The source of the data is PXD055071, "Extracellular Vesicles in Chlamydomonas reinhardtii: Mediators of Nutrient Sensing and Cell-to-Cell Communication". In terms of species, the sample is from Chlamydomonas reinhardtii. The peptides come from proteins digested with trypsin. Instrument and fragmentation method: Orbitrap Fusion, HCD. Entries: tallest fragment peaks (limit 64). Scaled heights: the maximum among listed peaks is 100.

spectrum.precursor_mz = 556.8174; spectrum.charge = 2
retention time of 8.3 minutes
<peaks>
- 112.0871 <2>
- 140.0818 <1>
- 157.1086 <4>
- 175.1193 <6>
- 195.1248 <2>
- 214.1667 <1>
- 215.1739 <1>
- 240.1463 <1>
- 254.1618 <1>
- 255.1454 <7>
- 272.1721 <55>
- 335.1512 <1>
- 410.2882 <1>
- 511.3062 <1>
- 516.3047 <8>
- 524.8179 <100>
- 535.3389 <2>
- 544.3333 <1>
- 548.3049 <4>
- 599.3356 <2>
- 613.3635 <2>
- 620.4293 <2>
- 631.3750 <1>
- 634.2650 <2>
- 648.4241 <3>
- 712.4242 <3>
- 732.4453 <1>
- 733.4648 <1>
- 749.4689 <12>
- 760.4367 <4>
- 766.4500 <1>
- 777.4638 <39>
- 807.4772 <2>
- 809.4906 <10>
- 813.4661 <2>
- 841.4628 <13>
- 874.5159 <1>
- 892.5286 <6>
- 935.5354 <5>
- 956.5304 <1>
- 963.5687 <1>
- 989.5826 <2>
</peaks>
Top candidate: RM[+15.9949]PVVIEPR
Assignment confidence: 0.98
Lower-ranked matches: none
Modified residues: oxidation on M2
Chemical formula: C48H85N15O13S
Calculated monoisotopic mass: 1111.6172 Da
Precursor neutral mass: 1111.620 Da
Order not fixed by the main ion series: P3-V4
Identified fragments:
ion	m/z
immonium R-NH3	112.0871
y1-H2O	157.1086
y1	175.1193
b2-CH4SO	240.1463
y2-H2O	254.1618
y2-NH3	255.1454
y2	272.1721
precursor-CH4SO²⁺	524.8179
b5-CH4SO	535.3389
precursor-NH3²⁺	548.3049
b5	599.3356
y5	613.3635
b6-CH4SO	648.4241
b6	712.4242
b7-CH4SO	777.4638
y7	809.4906
a7	813.4661
b7	841.4628
b8-CH4SO	874.5159
y8-CH4SO	892.5286
y8	956.5304